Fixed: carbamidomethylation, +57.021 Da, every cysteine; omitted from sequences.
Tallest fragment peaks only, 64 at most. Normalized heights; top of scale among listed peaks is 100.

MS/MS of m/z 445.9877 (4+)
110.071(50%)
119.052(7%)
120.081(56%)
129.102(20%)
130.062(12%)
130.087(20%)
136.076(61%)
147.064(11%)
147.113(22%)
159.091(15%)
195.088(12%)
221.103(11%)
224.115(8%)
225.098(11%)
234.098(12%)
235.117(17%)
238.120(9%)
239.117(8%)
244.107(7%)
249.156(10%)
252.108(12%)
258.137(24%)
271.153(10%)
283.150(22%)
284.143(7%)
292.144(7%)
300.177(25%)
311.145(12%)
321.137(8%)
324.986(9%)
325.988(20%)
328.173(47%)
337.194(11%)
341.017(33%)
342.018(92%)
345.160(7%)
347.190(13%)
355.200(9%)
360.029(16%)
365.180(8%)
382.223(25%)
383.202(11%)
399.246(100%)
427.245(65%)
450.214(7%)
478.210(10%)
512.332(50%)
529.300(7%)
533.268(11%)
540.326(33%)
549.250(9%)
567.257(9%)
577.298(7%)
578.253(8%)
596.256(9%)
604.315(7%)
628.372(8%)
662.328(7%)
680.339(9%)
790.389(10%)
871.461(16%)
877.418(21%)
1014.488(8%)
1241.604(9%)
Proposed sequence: RGGGVLIGGHSWAWAEK, 99%
Modified residues: none | Chemical formula: C81H121N25O21 | Calculated mass: 1779.9169 Da | Precursor error: +2.7 ppm | Order not shown by the fragments: R1-G3, I7-G9, A15-E16
Matched peaks: 110.071 imm H, 129.102 y1-H2O, 130.087 y1-NH3, 147.113 y1, 159.091 imm W, 252.108 internal-GGH, 258.137 y4-H2O 2+, 271.153 b3, 300.177 a4, 311.145 b4-NH3, 328.173 b4, 347.190 y3, 399.246 a5, 427.245 b5, 512.332 a6, 533.268 y4, 540.326 b6, 604.315 y5, 790.389 y6, 877.418 y7, 1014.488 y8, 1241.604 y11

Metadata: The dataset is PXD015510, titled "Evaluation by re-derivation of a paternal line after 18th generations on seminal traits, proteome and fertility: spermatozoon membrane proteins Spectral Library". Species sampled: Oryctolagus cuniculus cuniculus. Digestion: trypsin. Tandem mass spectra were obtained on TripleTOF 5600.